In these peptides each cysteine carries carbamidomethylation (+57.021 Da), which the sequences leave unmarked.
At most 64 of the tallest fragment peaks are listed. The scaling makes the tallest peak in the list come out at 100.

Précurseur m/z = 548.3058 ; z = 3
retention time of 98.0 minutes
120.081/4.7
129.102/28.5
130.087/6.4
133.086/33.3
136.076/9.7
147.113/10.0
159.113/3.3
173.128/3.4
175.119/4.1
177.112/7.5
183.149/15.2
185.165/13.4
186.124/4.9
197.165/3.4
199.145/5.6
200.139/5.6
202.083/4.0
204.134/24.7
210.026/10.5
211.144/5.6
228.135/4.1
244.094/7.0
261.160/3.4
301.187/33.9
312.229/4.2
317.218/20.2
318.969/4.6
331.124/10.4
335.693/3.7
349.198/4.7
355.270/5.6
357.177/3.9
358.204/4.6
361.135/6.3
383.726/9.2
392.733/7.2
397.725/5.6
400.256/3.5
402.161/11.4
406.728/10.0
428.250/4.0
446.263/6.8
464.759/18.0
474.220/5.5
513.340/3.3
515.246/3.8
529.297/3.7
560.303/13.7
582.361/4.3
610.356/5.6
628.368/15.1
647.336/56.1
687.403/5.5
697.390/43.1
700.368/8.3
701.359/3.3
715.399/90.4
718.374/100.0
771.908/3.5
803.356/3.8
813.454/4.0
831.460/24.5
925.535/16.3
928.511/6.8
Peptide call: KLLTGDSPLASNELGK
How sure: confident
Modifications: none
Elemental formula: C71H123N19O25
Calculated mass: 1641.8938 Da
Error: +1.1 ppm
Matched intensity: 76%
Backbone bonds with an ion: 13 of 15
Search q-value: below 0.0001
From protein: Protein/nucleic acid deglycase HchA (hchA, P64312)
Species: Staphylococcus aureus
Neutral mass: 1641.896 Da
Order not fixed by the main ion series: K1-L2, T4-G5
Explained peaks:
ion	m/z
y(1)-H2O	129.102
y(1)-NH3	130.087
y(1)	147.113
y(3)²⁺	159.113
internal-PL-CO	183.149
y(2)-H2O	186.124
internal-SN	202.083
y(2)	204.134
internal-PL	211.144
internal-NE	244.094
y(3)	317.218
internal-SNE	331.124
b(7)-H2O²⁺	349.198
b(3)	355.270
internal-NEL	357.177
b(7)²⁺	358.204
internal-TGDS	361.135
b(8)-H2O²⁺	397.725
internal-ASNE	402.161
b(8)²⁺	406.728
y(4)-H2O	428.250
y(4)	446.263
y(9)²⁺	464.759
b(5)	513.340
y(5)	560.303
b(6)-H2O	610.356
b(6)	628.368
y(6)	647.336
a(7)	687.403
b(7)-H2O	697.390
y(7)-H2O	700.368
y(14)²⁺	701.359
b(7)	715.399
y(7)	718.374
y(8)-H2O	813.454
y(8)	831.460
b(9)	925.535
y(9)	928.511

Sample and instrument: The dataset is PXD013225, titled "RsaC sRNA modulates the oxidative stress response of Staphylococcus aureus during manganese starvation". The biological source of the sample is Staphylococcus aureus. Cytoplasmic protein extracts from cells grown 6 h, trypsin digestion, label-free spectral count nanoLC-MS/MS (TripleTOF 5600 or Q Exactive), in triplicate. Conditions of this sample: material: cytoplasmic proteins; method: label-free nanoLC-MS/MS. Digestion of the proteins employed trypsin.